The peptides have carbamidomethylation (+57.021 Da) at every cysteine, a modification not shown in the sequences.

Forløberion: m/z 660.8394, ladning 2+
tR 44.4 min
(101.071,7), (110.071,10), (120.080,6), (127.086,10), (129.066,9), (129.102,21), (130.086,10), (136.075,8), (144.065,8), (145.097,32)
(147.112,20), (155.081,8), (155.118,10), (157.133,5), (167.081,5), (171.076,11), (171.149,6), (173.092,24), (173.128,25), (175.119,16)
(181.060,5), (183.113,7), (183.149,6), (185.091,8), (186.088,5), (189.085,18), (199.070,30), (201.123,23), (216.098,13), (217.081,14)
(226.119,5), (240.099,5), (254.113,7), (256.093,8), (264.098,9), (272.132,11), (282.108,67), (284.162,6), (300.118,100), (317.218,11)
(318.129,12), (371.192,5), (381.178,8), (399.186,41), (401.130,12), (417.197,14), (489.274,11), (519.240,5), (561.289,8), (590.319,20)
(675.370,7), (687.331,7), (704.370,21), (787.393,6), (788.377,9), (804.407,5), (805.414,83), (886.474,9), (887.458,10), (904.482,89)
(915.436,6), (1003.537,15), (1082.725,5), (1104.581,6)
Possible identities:
1) DTTVVTNTSLNR - 0.99
Precursor error: -2.9 ppm
Cleavages seen: 8 of 11
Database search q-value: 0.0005
Neutral mass: 1319.664 Da
Order not shown by the fragments: D1-T2, S9-N11
Fragment matches:
internal TV-CO	173.128
y1	175.119
internal TV-H2O	183.113
a2	189.085
b2-H2O	199.070
internal TV	201.123
internal TN	216.098
b2	217.081
y2-NH3	272.132
b3-H2O	300.118
b3	318.129
b4-H2O	399.186
b4	417.197
y4	489.274
y5	590.319
y6	704.370
y7	805.414
y8-H2O	886.474
y8-NH3	887.458
y8	904.482

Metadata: The digesting enzyme was trypsin. Instrument used: Q Exactive. Fragmentation used: HCD.